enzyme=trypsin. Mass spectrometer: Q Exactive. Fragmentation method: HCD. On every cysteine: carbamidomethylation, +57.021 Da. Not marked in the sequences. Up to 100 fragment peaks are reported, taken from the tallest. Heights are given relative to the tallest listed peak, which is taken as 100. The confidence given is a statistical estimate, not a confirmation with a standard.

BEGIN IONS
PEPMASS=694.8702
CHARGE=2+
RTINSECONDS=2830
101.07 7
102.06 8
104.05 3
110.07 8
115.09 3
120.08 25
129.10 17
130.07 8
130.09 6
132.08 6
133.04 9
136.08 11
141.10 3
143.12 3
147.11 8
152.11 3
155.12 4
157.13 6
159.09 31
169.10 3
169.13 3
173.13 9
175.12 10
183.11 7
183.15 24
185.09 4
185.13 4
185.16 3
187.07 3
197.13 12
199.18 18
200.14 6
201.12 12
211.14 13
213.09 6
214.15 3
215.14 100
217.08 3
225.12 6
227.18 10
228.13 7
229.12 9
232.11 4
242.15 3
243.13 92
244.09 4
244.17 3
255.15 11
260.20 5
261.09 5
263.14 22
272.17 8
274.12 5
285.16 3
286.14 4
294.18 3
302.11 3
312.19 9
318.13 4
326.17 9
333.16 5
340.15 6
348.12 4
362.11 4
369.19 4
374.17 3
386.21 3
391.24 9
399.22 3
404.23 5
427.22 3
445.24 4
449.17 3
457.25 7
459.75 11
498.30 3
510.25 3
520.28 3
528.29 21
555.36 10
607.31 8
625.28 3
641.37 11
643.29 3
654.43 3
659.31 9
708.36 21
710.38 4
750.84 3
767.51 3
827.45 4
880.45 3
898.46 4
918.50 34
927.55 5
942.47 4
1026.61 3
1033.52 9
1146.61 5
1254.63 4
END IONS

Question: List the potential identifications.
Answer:
* LEIDPITSEMLK: almost certain, 99%

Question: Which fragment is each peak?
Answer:
102.06  imm E
104.05  imm M
129.10  y1-H2O
130.09  y1-NH3
147.11  y1
215.14  a2
225.12  b2-H2O
243.13  b2
260.20  y2
294.18  int(PIT-H2O)
312.19  int(PIT)
318.13  int(TSE)
326.17  int(IDP)
348.12  int(SEM)
374.17  int(EML)
391.24  y3
399.22  int(PITS)
427.22  int(DPIT)
449.17  int(TSEM)
459.75  y8++
520.28  y4
607.31  y5
659.31  int(PITSEM)
708.36  y6
918.50  y8
1033.52  y9
1146.61  y10

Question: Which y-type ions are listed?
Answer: y1, y2, y3, y4, y5, y6, y8, y9 and y10.